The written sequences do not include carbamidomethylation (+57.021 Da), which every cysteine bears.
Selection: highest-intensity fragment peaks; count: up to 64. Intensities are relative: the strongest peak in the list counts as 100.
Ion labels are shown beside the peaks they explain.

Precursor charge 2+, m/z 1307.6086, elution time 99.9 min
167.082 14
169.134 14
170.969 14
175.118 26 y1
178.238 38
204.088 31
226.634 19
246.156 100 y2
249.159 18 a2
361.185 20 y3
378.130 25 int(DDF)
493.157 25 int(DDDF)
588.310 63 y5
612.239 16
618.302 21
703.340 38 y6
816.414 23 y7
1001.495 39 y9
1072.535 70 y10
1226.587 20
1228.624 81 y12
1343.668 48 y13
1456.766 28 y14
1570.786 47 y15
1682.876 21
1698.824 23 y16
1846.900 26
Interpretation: IYDDDFFQNLDGVANALDNIDAR (prob. 99%)
Formula: C114H168N30O41
Calculated monoisotopic mass: 2613.1983 Da
Error: +1.7 ppm
Backbone bonds with an ion: 13 of 22
Protein match: Ubiquitin-like modifier-activating enzyme 1 (Uba1, Q02053)
Position in protein: 559-581
Observed mass: 2613.203 Da
Residues the ladder does not order: I1-F7, G12-V13, N15-A16, N19-I20

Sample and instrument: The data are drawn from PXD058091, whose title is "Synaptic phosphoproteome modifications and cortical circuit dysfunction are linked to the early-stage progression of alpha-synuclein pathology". The sample material stems from Mus musculus. Experimental condition: strain: C57; material: sensorimotor cortex homogenate; treatment: alpha-synuclein preformed fibrils; time: 3 months post-injection; extract: phosphopeptide enrichment (PolyMAC). The protein sample was treated with trypsin for digestion. Precursors were fragmented using HCD; instrument: Orbitrap Fusion Lumos.